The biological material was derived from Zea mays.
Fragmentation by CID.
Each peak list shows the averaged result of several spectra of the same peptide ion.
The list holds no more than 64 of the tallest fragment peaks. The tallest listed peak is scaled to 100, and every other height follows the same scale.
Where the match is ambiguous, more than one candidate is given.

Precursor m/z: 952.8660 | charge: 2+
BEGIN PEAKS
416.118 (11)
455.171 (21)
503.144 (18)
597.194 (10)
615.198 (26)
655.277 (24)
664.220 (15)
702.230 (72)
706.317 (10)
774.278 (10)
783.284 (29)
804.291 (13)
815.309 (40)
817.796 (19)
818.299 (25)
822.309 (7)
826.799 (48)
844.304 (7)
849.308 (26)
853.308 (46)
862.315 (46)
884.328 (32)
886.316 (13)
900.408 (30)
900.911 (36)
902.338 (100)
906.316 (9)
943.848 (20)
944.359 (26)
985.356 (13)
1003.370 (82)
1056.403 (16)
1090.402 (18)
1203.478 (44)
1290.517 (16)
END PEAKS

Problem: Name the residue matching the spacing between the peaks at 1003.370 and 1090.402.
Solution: For a gap of 87.032, the match is serine (S), with residue mass 87.032.

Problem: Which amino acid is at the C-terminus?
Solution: Tyrosine (Y)

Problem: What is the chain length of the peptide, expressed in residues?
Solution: The peptide is 17 residues long.

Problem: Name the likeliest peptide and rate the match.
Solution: IDAHSMC(cam)SPGFSC(cam)DSAY, probability 99%

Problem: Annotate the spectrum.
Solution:
455.171: y4
615.198: y5
702.230: y6
906.316: y8
1003.370: y9
1090.402: y10
655.277: b6
815.309: b7
902.338: b8
1056.403: b10
1203.478: b11
1290.517: b12
783.284: b14^2
826.799: b15^2
862.315: b16^2
597.194: y5-H2O
985.356: y9-H2O
884.328: b8-H2O
774.278: b14-H2O^2
817.796: b15-H2O^2
853.308: b16-H2O^2
943.848: p-H2O^2
818.299: b15-H2O^2+i
944.359: p-H2O^2+i

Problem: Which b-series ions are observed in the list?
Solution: b6, b7, b8, b10, b11, b12, b14, b15 and b16.